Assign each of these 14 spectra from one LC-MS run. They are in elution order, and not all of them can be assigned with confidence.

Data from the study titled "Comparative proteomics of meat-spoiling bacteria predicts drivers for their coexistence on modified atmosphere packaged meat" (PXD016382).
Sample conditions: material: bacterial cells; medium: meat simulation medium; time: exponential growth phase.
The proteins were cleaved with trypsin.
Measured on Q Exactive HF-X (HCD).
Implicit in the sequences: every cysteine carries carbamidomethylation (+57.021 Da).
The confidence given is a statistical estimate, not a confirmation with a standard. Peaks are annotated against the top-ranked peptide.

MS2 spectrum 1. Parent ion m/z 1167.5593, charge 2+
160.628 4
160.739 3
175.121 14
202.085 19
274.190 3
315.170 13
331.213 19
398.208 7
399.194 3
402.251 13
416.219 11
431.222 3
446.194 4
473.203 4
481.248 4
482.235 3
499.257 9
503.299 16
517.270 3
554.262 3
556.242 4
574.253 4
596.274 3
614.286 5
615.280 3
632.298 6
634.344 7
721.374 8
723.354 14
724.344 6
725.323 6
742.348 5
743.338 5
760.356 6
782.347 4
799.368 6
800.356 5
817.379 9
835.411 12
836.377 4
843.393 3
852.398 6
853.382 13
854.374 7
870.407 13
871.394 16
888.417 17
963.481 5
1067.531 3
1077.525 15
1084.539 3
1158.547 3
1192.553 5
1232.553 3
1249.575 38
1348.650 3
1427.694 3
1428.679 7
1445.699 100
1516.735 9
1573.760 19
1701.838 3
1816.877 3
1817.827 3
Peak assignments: y_1 +R (175.121) | y_2 +V (274.190) | y_3 +G (331.213) | y_4 +A (402.251) | y_5 +T (503.299) | y_6 +M (634.344) | y_7 +S (721.374) | y_9 +QN (963.481) | y_10 +N (1077.525) | y_11 +D (1192.553) | y_12 +G (1249.575) | y_13 +V (1348.650) | y_14 +P (1445.699) | y_14 2+ (723.354) | y_15 +A (1516.735) | y_16 +G (1573.760) | b_2 +SN (202.085) | b_3 +L (315.170) | b_4 +T (416.219) | b_5 +T (517.270) | b_6 +D (632.298) | b_7 +Q (760.356) | b_8 +G (817.379) | b_9 +A (888.417) | b_11 +PV (1084.539) | y_12-NH3 (1232.553) | y_14-H2O (1427.694) | y_14-NH3 (1428.679) | b_4-H2O (398.208) | b_4-NH3 (399.194) | b_5-H2O (499.257) | b_6-H2O (614.286) | b_7-H2O (742.348) | b_7-NH3 (743.338) | b_8-H2O (799.368) | b_8-NH3 (800.356) | b_9-H2O (870.407) | b_9-NH3 (871.394) | parent-NH3 2+ (1158.547) | internal LTTD (431.222) | internal TTDQ (446.194)
Peptide matches:
#1 SNLTTDQGAPVGDNQNSMTAGVR via the M+1 peak (very strong, 99%)
PTMs: none
Chemical formula: C92H153N31O38S
Monoisotopic mass: 2332.0714 Da
Intensity explained: 81%
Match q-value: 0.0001

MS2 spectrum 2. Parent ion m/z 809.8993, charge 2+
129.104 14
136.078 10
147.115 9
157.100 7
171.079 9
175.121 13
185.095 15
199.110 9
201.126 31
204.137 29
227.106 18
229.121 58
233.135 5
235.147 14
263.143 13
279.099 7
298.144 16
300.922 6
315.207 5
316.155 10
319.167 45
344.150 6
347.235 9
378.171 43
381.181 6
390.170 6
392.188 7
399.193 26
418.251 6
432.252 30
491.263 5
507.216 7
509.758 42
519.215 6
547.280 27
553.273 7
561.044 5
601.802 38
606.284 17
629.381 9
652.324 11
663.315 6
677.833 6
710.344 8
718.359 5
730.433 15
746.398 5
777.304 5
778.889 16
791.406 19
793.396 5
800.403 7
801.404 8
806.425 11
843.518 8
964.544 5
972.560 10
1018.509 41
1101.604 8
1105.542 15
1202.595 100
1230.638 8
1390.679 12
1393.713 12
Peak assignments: y_1 +R (175.121) | y_4 +VSG (418.251) | y_7 +AW[Dioxidation]V (806.425) | y_9 +PD (1018.509) | y_9 2+ (509.758) | y_10 +S (1105.542) | y_10 2+ (553.273) | y_11 +P (1202.595) | y_11 2+ (601.802) | y_12 2+ +T (652.324) | y_13 +S (1390.679) | b_2 +VE (229.121) | b_3 +S (316.155) | y_6-NH3 (718.359) | b_3-H2O (298.144) | b_4-H2O (399.193) | a_2 (201.126) | internal PS-CO (157.100) | internal PS (185.095) | internal TP (199.110)
Peptide matches:
#1 VESTPSPDAW[Dioxidation]VVSGR (strong, 85%)
PTMs: dioxidation on W10
Chemical formula: C69H107N19O26
Monoisotopic mass: 1617.7635 Da
Intensity explained: 48%
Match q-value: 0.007
Organism: Carnobacterium divergens

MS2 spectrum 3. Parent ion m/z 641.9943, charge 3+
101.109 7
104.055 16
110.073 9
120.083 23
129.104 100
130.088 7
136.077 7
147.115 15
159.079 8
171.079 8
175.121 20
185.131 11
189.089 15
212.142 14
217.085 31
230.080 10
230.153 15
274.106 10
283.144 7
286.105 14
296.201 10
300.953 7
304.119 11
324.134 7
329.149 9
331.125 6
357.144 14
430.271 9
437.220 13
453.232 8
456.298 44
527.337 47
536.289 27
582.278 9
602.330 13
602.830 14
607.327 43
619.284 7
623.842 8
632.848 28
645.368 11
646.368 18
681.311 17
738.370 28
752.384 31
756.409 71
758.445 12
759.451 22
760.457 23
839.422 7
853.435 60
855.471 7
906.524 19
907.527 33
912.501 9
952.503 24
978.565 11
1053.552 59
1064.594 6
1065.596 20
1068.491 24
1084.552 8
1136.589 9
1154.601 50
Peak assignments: y_1 +R (175.121) | y_4 +PAL (456.298) | y_5 +A (527.337) | y_7 +ND (756.409) | y_9 +GV (912.501) | y_11 +GD (1084.552) | b_3 +HGE (324.134) | b_4 +I (437.220) | b_5 +V (536.289) | b_6 +A (607.327) | b_7 +M (738.370) | b_8 +T (839.422) | b_11 +GDG (1068.491) | internal GDG (230.080) | internal TGD (274.106) | internal VND (329.149) | Imm-M (104.055) | Imm-H (110.073)
Peptide matches:
#1 HGEIVAMTGDGVNDAPALR via the M+1 peak (very strong, 99%)
PTMs: none
Chemical formula: C80H131N25O28S
Monoisotopic mass: 1921.9316 Da
Intensity explained: 32%
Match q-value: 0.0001

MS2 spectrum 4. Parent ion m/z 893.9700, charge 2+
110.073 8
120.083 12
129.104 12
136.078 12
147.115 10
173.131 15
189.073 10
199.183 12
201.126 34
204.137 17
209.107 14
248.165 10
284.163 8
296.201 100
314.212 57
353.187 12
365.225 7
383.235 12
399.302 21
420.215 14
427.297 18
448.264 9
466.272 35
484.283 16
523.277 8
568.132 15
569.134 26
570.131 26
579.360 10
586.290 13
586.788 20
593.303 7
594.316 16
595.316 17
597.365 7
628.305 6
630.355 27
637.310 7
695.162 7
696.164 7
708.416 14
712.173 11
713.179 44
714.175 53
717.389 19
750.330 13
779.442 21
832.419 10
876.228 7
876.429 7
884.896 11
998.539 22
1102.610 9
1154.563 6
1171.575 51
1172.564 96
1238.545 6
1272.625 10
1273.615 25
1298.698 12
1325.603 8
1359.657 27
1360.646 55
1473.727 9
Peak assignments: y_1 +K (147.115) | y_2 +G (204.137) | y_4 +SE (420.215) | y_6 +PL (630.355) | y_7 +S (717.389) | y_8 +D (832.419) | y_11 +PN[Deamidated]Q (1172.564) | y_11 2+ (586.788) | y_12 +T (1273.615) | y_12 2+ (637.310) | y_13 +S (1360.646) | y_14 +I (1473.727) | b_2 +LS (201.126) | b_3 +I (314.212) | b_4 +I (427.297) | y_1-H2O (129.104) | y_12-H2O 2+ (628.305) | b_3-H2O (296.201) | b_6-H2O (597.365) | a_2 (173.131) | a_4 (399.302)
Peptide matches:
#1 LSIISTPN[Deamidated]QDSPLSEGK (strong, 90%)
#2 LSIISTPNQ[Deamidated]DSPLSEGK (very weak, 5%)
The peaks do not settle the modification site.
PTMs: deamidation on N8
Chemical formula: C76H127N19O30
Monoisotopic mass: 1785.8996 Da
Intensity explained: 47%
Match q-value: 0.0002

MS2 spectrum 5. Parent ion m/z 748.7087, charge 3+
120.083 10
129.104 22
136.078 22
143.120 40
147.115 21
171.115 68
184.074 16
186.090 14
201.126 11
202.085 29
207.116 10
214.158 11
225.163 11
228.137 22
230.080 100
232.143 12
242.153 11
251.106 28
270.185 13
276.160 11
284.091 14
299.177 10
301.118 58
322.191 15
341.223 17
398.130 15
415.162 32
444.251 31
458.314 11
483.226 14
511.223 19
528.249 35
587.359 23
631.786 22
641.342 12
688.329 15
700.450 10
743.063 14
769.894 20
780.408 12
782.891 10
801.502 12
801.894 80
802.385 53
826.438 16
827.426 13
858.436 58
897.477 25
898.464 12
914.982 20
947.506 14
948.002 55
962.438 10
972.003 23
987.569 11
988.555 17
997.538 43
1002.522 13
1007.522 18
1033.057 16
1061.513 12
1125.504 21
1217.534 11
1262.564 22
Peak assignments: y_1 +K (147.115) | y_2 +E (276.160) | y_4 +PA (444.251) | y_8 (962.438) | y_9 +Y (1125.504) | y_10 +H (1262.564) | y_10 2+ (631.786) | y_11 2+ +I (688.329) | y_14 2+ +GAV (801.894) | y_15 2+ +L (858.436) | y_16 2+ +L (914.982) | y_17 2+ +N (972.003) | y_18 2+ +A (1007.522) | b_2 +ND (230.080) | b_3 +A (301.118) | b_4 +N (415.162) | b_5 +L (528.249) | b_12 2+ (641.342) | b_14 2+ +QE (769.894) | y_1-H2O (129.104) | y_15-CH4SO 2+ (826.438) | b_3-NH3 (284.091) | b_5-NH3 (511.223) | a_2 (202.085) | internal LG-CO (143.120) | internal LG (171.115) | internal AN (186.090) | internal NL (228.137) | internal LGA (242.153) | internal ANL (299.177) | internal NLL (341.223) | Imm-Y (136.078)
Peptide matches:
#1 NDANLLGAVIHYQEM[Oxidation]NPAEK via the M+1 peak (very strong, 99%)
PTMs: oxidation on M15
Chemical formula: C96H151N27O33S
Monoisotopic mass: 2242.0688 Da
Intensity explained: 62%
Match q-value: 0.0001

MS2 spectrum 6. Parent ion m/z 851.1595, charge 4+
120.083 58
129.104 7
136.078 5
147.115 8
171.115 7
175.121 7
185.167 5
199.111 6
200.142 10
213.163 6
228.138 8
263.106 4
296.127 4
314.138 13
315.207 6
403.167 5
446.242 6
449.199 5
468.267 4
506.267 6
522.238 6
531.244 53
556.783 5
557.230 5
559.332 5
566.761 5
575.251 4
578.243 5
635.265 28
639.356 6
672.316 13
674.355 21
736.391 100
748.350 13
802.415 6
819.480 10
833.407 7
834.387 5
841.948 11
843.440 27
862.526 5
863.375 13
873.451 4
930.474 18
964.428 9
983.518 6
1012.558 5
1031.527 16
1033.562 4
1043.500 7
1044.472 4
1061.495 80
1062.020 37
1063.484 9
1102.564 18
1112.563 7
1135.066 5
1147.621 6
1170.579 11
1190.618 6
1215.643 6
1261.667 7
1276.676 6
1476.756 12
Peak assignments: y_1 +R (175.121) | y_3 +NC (449.199) | y_4 +E (578.243) | y_5 +G (635.265) | y_6 +L (748.350) | y_7 +D (863.375) | y_8 +T (964.428) | y_9 2+ +P (531.244) | y_10 2+ +A (566.761) | b_9 (983.518) | b_10 +E (1112.563) | b_10 2+ (556.783) | b_17 2+ (930.474) | b_21 2+ (1170.579) | y_9-H2O 2+ (522.238) | internal PTD-H2O (296.127) | internal PTD (314.138) | Imm-F (120.083) | Imm-Y (136.078)
Peptide matches:
#1 LDEKGEPTLELNDKGGYFDFAPTDLGENCR via the M+1 peak (strong, 90%)
PTMs: only the fixed ones
Chemical formula: C147H222N38O53S
Monoisotopic mass: 3399.5565 Da
Intensity explained: 33%
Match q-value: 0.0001
Organism: Carnobacterium divergens

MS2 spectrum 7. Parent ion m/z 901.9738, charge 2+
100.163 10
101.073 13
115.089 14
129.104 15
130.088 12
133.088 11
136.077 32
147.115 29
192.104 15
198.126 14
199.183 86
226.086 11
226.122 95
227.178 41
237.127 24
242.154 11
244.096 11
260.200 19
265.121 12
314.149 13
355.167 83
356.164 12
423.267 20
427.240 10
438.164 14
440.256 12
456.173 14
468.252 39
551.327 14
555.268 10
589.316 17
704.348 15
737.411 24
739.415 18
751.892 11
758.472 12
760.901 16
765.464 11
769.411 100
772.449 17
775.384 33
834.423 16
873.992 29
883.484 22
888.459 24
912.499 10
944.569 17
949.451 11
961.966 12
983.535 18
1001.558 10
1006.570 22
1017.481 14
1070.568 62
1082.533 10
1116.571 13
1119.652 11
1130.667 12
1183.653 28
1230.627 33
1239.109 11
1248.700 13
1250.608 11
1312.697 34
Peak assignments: y_1 +K (147.115) | y_2 +L (260.200) | y_3 +Y (423.267) | y_4 +Q (551.327) | y_6 +TL (765.464) | y_7 +M[Oxidation] (912.499) | y_8 +A (983.535) | y_9 +S (1070.568) | y_10 +I (1183.653) | y_11 +E (1312.697) | y_13 2+ +PQ (769.411) | b_2 +YT (265.121) | y_1-H2O (129.104) | y_1-NH3 (130.088) | y_9-CH4SO (1006.570) | y_10-CH4SO (1119.652) | y_11-CH4SO (1248.700) | y_13-CH4SO 2+ (737.411) | y_13-NH3 2+ (760.901) | a_2 (237.127) | internal PQE (355.167) | internal PQEI (468.252) | Imm-Q (101.073) | Imm-Y (136.077)
Peptide matches:
#1 YTPQEISAM[Oxidation]TLQYLK via the M+1 peak (very strong, 99%)
PTMs: oxidation on M9
Chemical formula: C81H128N18O26S
Monoisotopic mass: 1800.8968 Da
Intensity explained: 46%
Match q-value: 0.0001
Organism: Carnobacterium divergens

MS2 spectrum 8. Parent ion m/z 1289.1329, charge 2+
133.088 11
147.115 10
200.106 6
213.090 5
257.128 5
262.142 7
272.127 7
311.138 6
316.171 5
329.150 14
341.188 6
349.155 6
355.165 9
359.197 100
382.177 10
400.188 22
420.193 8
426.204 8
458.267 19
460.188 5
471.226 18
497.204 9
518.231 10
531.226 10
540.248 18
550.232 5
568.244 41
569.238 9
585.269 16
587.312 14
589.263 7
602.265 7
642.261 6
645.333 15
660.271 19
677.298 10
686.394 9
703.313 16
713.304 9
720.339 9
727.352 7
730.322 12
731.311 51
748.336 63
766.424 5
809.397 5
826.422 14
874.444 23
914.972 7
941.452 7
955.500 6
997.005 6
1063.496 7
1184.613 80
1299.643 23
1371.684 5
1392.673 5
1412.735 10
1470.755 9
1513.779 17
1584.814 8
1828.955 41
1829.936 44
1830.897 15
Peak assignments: y_1 +K (147.115) | y_2 +D (262.142) | y_3 +P (359.197) | y_4 +V (458.267) | y_5 +E (587.312) | y_8 +GMV (874.444) | y_11 +PNV (1184.613) | y_12 +D (1299.643) | y_13 +I (1412.735) | y_14 +T (1513.779) | y_15 +A (1584.814) | y_17 2+ +PF (914.972) | b_3 +AGA (200.106) | b_4 +E (329.150) | b_5 +A (400.188) | b_6 +A (471.226) | b_7 +N (585.269) | b_8 +Y (748.336) | b_11 +PFA (1063.496) | b_14 +TID (1392.673) | y_3-H2O (341.188) | y_9-H2O (955.500) | b_4-H2O (311.138) | b_5-H2O (382.177) | b_7-NH3 (568.244) | b_8-H2O (730.322) | b_8-NH3 (731.311) | a_8 (720.339) | internal DP (213.090) | internal AAN (257.128) | internal AEA (272.127) | internal PFA (316.171) | internal ANY (349.155) | internal AANY (420.193) | internal DPNV (426.204) | internal PFATID (645.333)
Peptide matches:
#1 AGAEAANYPFATIDPNVGMVEVPDK via the M+1 peak (very strong, 99%)
PTMs: none
Chemical formula: C114H174N28O38S
Monoisotopic mass: 2575.2265 Da
Intensity explained: 67%
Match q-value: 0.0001
Organism: Carnobacterium divergens

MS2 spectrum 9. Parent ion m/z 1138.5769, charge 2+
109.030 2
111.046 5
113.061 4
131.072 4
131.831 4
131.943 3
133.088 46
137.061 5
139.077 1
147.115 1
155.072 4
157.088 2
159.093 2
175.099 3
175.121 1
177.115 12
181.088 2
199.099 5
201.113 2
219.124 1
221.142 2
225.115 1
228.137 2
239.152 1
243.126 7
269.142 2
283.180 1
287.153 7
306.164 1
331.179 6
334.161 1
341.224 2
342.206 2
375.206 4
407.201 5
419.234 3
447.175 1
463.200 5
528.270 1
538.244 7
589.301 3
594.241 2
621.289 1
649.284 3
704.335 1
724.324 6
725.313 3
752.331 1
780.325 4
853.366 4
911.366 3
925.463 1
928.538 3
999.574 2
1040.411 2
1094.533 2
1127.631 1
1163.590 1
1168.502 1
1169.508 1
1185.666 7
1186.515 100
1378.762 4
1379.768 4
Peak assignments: y_1 +K (147.115) | y_7 (589.301) | b_5 (528.270) | y_11-NH3 2+ (538.244)
Peptide matches:
#1 GLDLEIQEGEVVCMIGPSGSGK via the M+1 peak (weak, 40%)

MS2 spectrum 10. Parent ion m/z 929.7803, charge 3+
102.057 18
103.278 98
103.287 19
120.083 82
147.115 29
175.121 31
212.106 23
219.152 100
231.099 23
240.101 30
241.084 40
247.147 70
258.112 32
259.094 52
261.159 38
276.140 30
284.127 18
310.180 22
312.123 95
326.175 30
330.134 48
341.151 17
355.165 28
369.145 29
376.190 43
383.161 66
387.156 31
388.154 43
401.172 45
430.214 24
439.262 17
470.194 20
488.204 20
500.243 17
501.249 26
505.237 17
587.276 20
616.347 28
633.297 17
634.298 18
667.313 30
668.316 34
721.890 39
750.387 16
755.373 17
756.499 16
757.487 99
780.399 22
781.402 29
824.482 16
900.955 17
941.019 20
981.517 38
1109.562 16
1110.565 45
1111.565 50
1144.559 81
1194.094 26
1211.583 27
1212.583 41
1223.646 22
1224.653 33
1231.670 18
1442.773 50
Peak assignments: y_1 +K (147.115) | y_3 +GG (261.159) | y_4 +D (376.190) | y_8 (750.387) | y_17 2+ (900.955) | y_22 2+ (1144.559) | y_23 2+ +V (1194.094) | b_2 +EE (259.094) | b_3 +A (330.134) | b_4 +A (401.172) | b_5 +V (500.243) | b_2-H2O (241.084) | b_3-H2O (312.123) | b_4-H2O (383.161) | a_1 (102.057) | a_2 (231.099) | internal VN[Deamidated]GD (387.156) | internal IDFE (505.237) | Imm-F (120.083)
Peptide matches:
#1 EEAAVN[Deamidated]GDTVVIDFEGFKDGVAFDGGK (strong, 90%)
PTMs: deamidation on N6
Chemical formula: C123H183N29O45
Monoisotopic mass: 2786.2923 Da
Intensity explained: 35%
Organism: Carnobacterium divergens

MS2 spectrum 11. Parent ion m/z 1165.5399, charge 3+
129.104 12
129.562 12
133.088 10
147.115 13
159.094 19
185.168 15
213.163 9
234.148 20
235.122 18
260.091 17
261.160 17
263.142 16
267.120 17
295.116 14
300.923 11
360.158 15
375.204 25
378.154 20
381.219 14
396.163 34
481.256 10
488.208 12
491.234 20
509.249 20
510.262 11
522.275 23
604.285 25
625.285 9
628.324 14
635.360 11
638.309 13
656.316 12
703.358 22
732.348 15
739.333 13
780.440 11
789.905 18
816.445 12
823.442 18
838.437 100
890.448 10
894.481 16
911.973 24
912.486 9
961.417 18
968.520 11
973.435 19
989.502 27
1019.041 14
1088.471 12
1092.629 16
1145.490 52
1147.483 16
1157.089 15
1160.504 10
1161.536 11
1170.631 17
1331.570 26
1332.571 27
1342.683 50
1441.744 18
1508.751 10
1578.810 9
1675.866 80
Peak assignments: y_1 +K (147.115) | y_2 +S (234.148) | y_3 +F (381.219) | y_4 +E (510.262) | y_5 +D (625.285) | y_6 +N (739.333) | y_8 +SF (973.435) | y_9 +D (1088.471) | y_10 +G (1145.490) | y_11 +W (1331.570) | b_2 +VI (213.163) | b_6 (703.358) | b_7 +I (816.445) | y_1-H2O (129.104) | a_2 (185.168) | internal GDS (260.091) | internal PDF (360.158) | internal PDFMI (604.285) | internal PDFMIQ (732.348) | Imm-W (159.094) | y_11 13C (1332.571)
Peptide matches:
#1 VIPDFMIQGGDPTGTGMGGESLWGDSFNDEFSK via the M+3 peak (strong, 90%)
PTMs: none
Chemical formula: C153H223N37O53S2
Monoisotopic mass: 3490.5333 Da
Intensity explained: 30%
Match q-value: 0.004
Organism: Carnobacterium divergens

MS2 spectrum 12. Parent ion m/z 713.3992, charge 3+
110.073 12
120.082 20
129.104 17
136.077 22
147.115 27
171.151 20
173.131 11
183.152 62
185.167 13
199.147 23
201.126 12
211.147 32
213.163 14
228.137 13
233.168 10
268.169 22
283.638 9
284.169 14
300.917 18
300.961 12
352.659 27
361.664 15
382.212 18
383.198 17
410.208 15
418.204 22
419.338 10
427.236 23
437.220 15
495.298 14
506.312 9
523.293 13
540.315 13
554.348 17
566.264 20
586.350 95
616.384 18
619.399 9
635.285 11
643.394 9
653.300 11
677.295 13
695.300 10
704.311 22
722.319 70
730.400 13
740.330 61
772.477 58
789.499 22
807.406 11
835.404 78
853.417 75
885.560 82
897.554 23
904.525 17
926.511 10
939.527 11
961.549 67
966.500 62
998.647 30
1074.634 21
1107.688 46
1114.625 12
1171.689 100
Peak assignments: y_1 +K (147.115) | y_4 +M[Oxidation]IV (506.312) | y_7 +GLL (789.499) | y_8 +D (904.525) | y_9 +G (961.549) | y_10 +L (1074.634) | y_11 +P (1171.689) | y_11 2+ (586.350) | b_4 (437.220) | b_5 +E (566.264) | b_5 2+ (283.638) | b_6 +S (653.300) | b_7 +S (740.330) | b_8 +I (853.417) | b_9 +L (966.500) | y_1-H2O (129.104) | y_7-NH3 (772.477) | y_9-CH4SO (897.554) | y_11-CH4SO (1107.688) | y_11-CH4SO 2+ (554.348) | b_6-H2O (635.285) | b_7-H2O (722.319) | b_7-H2O 2+ (361.664) | b_8-H2O (835.404) | b_8-H2O 2+ (418.204) | internal SI-CO (173.131) | internal LP-CO (183.152) | internal IV-CO (185.167) | internal SI (201.126) | internal LP (211.147) | internal IV (213.163) | internal PLG (268.169) | internal PLGD (383.198) | Imm-H (110.073)
Peptide matches:
#1 HDALESSILPLGDGLLM[Oxidation]IVK via the M+1 peak (very strong, 99%)
PTMs: oxidation on M17
Chemical formula: C95H161N23O30S
Monoisotopic mass: 2136.1500 Da
Intensity explained: 69%
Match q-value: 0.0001
Organism: Carnobacterium divergens

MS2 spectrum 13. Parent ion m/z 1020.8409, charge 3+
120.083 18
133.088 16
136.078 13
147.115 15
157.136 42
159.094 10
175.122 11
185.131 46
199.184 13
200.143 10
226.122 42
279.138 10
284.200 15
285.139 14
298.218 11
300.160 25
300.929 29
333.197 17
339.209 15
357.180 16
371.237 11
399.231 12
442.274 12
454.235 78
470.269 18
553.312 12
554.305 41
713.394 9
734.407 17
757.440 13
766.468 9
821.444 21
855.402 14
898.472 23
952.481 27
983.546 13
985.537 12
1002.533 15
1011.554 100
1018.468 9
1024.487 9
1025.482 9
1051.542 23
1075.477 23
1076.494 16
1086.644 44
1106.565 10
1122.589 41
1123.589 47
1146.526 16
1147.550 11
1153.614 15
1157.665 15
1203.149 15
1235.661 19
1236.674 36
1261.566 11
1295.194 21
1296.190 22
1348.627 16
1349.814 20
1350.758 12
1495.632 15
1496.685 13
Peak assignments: y_1 +K (147.115) | y_2 +W (333.197) | y_6 (855.402) | y_7 +Y (1018.468) | y_9 +AG (1146.526) | y_10 +D (1261.566) | y_17 2+ (1024.487) | b_2 +HF (285.139) | b_6 (713.394) | b_8 +NA (898.472) | b_9 +L (1011.554) | b_11 +PQ (1236.674) | internal LPQ (339.209) | internal QID (357.180) | internal PQID (454.235) | Imm-F (120.083) | Imm-Y (136.078) | Imm-W (159.094)
Peptide matches:
#1 HFPIAFNALPQIDVFSDAGYTYEEWK via the M+2 peak (strong, 90%)
PTMs: none
Chemical formula: C146H200N32O41
Monoisotopic mass: 3057.4549 Da
Intensity explained: 32%
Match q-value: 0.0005

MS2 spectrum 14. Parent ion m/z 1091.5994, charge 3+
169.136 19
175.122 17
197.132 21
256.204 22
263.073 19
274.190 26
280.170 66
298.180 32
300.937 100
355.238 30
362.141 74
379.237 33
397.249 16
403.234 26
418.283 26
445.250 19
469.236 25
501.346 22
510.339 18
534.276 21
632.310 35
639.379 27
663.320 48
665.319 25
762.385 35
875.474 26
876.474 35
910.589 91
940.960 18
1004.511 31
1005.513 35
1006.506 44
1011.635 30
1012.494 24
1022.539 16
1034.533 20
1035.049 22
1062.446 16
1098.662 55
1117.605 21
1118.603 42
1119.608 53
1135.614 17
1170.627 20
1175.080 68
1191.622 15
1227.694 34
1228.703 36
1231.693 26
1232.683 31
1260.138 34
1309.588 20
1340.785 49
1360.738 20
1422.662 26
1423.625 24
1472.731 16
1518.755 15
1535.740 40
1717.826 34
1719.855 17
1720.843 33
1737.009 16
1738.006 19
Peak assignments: y_4 (501.346) | y_8 (910.589) | y_9 +T (1011.635) | y_10 +S (1098.662) | y_11 +E (1227.694) | y_12 +I (1340.785) | y_16 (1737.009) | b_6 (632.310) | b_12 (1309.588) | b_13 +L (1422.662) | b_14 +I (1535.740) | internal PVT (298.180) | internal LQL (355.238) | internal PVTV (397.249) | internal PVTVIE (639.379) | y_11 13C (1228.703) | y_16 13C (1738.006)
Peptide matches:
#1 VGM[Oxidation]TQVFTENGELIPVTVIESTPNVVLQLK via the M+1 peak (moderate, 80%)
#2 VGM[Oxidation]TQVFTEN[Deamidated]GELIPVTVIESTPNVVLQLK (very weak, 10%)
The 1 Da shift has two readings: isotope or deamidation.
Organism: Carnobacterium divergens